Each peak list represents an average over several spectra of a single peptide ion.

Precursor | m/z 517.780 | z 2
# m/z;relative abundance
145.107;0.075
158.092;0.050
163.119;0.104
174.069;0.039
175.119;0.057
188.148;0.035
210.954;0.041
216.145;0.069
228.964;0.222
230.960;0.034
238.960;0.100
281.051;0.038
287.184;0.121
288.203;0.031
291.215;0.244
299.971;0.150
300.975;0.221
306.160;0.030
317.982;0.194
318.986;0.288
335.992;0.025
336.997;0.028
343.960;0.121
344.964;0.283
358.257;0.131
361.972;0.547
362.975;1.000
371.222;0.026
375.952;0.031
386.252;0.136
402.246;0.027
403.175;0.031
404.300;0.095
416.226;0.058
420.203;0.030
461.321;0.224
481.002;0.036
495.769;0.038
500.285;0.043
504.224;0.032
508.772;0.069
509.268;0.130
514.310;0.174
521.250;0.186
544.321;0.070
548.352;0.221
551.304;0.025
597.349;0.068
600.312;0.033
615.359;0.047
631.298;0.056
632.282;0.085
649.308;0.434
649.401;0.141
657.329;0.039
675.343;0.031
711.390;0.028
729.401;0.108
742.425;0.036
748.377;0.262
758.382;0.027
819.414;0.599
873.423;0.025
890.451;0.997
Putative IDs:
#1 (itraq4)-AAVQTNMR: near certain
Mods: an iTRAQ 4-plex tag on the N-terminus; Molecular formula: C39[13C]3H75N14[15N]O13S; Calculated monoisotopic mass: 1033.5460 Da
Interpreted peaks: 819.414 -> y7+, 649.308 -> y5+, 748.377 -> y6+, 521.250 -> y4+, 514.310 -> b4+, 386.252 -> b3+, 358.257 -> a3+, 509.268 -> precursor-NH3++, 287.184 -> b2+, 729.401 -> b6+, 632.282 -> y5-NH3+, 145.107 -> tag ion, 508.772 -> precursor-H2O++, 216.145 -> b1+, 597.349 -> b5-H2O+, 175.119 -> y1+, 631.298 -> y5-H2O+, 158.092 -> y1-NH3+, 615.359 -> b5+, 504.224 -> y4-NH3+, 403.175 -> y3-NH3+, 420.203 -> y3+, 306.160 -> y2+, 711.390 -> b6-H2O+

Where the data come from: organism=Plasmodium falciparum. MS2 fragmentation method: HCD.